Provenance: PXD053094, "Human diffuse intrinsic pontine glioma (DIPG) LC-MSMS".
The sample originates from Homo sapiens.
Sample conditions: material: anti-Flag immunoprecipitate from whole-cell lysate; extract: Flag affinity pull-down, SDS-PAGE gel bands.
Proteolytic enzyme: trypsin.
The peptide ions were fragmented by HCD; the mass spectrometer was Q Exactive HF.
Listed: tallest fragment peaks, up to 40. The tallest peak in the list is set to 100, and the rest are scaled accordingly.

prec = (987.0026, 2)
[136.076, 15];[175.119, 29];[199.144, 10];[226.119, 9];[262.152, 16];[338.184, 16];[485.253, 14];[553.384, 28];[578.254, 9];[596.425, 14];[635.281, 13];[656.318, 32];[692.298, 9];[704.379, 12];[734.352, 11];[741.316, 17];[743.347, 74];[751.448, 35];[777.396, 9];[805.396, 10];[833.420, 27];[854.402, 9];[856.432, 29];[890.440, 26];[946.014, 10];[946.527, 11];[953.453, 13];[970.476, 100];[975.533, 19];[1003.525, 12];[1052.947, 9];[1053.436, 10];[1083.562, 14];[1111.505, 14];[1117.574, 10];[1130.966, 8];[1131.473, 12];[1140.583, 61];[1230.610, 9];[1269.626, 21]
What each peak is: y1 +R at 175.119, y2 +Y at 338.184, y3 +F at 485.253, y5 +GN at 656.318, y6 +S at 743.347, y7 +I at 856.432, y8 +N at 970.476, y9 +I at 1083.562, y10 +G at 1140.583, y11 +E at 1269.626, b2 +VV at 199.144, b5 +VVR at 553.384, b6 +C[+47.9847] at 704.379, b7 +E at 833.420, b8 +G at 890.440, b9 +I at 1003.525, b10 +N at 1117.574, y8-NH3 at 953.453, a9 at 975.533, imm. Y at 136.076
Shortlist:
1) VVVVRC[+47.9847]EGINISGNFYR: fairly high, 90%
Formula: C85H137N25O27S; Precursor error: +3.5 ppm; Share of listed intensity explained: 70%; Bond coverage: 12 of 16; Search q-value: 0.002; From protein: Large ribosomal subunit protein uL13 (RPL13A, P40429); Residues: 33-49; Order not fixed by the main ion series: V3-R5, G13-N14